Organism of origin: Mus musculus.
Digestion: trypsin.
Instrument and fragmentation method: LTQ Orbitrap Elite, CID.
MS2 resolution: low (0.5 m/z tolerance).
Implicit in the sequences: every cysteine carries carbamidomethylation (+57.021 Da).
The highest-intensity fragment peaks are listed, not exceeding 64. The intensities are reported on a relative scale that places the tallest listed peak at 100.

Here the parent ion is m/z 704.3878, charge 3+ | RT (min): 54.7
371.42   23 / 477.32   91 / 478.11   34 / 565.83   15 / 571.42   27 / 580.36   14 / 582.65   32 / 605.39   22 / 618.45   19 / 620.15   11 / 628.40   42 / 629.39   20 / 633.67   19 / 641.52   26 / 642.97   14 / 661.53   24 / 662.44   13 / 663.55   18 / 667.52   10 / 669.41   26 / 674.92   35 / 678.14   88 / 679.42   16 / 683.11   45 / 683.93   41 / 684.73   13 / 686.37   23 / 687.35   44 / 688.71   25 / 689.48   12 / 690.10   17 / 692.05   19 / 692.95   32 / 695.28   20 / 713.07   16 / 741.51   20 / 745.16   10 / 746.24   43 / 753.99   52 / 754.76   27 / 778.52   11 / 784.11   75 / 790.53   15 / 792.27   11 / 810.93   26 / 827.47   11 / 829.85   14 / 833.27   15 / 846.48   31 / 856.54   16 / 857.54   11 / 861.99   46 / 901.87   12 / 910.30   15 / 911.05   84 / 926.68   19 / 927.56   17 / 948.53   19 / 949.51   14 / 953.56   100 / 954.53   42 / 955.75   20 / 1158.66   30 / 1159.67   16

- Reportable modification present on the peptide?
  None to report.

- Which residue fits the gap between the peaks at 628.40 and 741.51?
  The interval measures 113.11 and matches leucine or isoleucine (L/I), residue mass 113.08.

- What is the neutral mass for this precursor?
  It is 2110.142 Da, since (m/z − 1.00728) × 3 gives that value.

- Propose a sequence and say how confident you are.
  YKEAIGQGTPIPDLPEVKR (secure)

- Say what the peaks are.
  y6(2+) (371.42), y8(2+) (477.32), y10(2+) (582.65), b5 (605.39), y5 (628.40), y5 13C (629.39), y12(2+) (661.53), y6 (741.51), y14(2+) (753.99), b7 (790.53), y15(2+) (810.93), y7 (856.54), y7 13C (857.54), b9 (948.53), b9 13C (949.51), y8 (953.56), y8 13C (954.53), b11 (1158.66), b11 13C (1159.67)

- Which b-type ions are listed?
  b5, b7, b9 and b11.

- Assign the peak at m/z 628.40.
  m/z 628.40 is identified as y5, representing the last 5 residues (PEVKR), charge 1+.

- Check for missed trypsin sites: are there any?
  The count is 2, after K2 and K18.

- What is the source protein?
  Nebulin (Neb, A0A571BF58), residues 6944 to 6962; the same sequence is also encoded elsewhere (other genes: 1).